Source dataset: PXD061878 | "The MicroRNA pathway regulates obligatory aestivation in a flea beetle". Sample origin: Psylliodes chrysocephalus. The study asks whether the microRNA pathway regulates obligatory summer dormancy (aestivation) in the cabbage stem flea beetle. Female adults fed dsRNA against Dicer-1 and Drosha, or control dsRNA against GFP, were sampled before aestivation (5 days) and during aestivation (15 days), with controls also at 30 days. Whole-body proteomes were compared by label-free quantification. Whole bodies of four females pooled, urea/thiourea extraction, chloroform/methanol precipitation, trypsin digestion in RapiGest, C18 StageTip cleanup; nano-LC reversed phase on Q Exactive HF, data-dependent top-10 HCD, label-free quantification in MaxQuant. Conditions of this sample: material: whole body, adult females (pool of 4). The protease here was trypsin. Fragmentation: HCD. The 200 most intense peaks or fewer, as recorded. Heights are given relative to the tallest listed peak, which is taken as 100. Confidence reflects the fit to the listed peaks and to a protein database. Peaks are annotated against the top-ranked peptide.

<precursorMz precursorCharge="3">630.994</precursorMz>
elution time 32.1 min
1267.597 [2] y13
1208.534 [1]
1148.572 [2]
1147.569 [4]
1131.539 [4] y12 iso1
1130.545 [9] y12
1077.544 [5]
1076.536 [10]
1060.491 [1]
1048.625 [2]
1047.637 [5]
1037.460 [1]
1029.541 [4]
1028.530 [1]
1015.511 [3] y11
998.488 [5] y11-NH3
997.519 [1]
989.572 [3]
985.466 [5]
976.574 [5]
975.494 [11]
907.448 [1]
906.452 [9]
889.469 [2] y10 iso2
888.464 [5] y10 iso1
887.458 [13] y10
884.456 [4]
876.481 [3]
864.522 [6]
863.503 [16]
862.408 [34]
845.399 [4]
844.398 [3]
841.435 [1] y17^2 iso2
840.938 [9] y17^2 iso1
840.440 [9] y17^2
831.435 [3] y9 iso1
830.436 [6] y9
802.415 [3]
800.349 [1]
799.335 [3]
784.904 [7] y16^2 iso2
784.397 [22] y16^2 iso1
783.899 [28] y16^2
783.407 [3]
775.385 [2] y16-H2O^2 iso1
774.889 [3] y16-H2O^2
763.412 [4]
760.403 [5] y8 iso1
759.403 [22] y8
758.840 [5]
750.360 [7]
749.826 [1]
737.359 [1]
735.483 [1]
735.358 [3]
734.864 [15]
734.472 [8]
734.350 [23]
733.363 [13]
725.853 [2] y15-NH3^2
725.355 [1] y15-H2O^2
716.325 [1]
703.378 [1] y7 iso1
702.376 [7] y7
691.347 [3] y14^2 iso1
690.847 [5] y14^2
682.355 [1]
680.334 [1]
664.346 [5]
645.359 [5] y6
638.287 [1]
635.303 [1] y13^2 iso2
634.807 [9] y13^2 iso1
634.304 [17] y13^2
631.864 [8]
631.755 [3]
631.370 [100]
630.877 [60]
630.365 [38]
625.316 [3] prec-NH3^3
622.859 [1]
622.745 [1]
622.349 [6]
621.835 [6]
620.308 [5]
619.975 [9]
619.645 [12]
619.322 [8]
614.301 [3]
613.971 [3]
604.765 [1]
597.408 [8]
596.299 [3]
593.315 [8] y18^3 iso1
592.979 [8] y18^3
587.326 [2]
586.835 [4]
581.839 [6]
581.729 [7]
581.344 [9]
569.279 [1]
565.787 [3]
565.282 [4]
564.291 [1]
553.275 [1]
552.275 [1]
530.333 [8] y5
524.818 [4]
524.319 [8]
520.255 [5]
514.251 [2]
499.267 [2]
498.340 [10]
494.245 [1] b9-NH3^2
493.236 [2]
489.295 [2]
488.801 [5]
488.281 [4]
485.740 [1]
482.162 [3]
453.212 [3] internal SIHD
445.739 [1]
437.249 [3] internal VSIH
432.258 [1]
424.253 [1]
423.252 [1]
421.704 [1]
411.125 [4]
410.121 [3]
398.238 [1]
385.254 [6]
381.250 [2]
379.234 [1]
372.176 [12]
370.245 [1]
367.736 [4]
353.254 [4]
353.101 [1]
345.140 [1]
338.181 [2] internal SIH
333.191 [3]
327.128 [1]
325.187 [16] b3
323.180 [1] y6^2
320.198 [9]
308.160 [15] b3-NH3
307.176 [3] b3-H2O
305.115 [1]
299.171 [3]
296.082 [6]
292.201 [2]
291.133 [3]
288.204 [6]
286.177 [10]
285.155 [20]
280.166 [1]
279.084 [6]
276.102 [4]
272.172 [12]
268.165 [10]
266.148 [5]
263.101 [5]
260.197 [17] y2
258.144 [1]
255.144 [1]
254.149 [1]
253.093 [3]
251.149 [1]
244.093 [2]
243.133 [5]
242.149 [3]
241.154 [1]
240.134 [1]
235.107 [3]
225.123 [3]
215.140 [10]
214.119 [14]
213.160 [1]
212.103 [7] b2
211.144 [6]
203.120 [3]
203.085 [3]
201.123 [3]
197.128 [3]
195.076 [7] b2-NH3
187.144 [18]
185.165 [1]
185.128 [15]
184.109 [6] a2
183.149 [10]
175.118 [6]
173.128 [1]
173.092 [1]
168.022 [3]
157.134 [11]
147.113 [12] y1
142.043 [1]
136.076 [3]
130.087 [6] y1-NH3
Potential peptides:
1. NPIVSIHDQGAGGN[Deamidated]GNVLK (confidence 0.98)
Modifications: deamidation on N14
Chemical formula: C80H131N25O28
Calculated mass: 1889.9595 Da
Matched intensity: 27%
Bonds covered: 15 of 18
From protein: Phosphoribosylformylglycinamidine synthase (PSYICH_LOCUS4758, A0A9P0CKA6)
Location: 236-254
Observed mass: 1889.960 Da
Order not fixed by the main ion series: V4-S5, G15-V17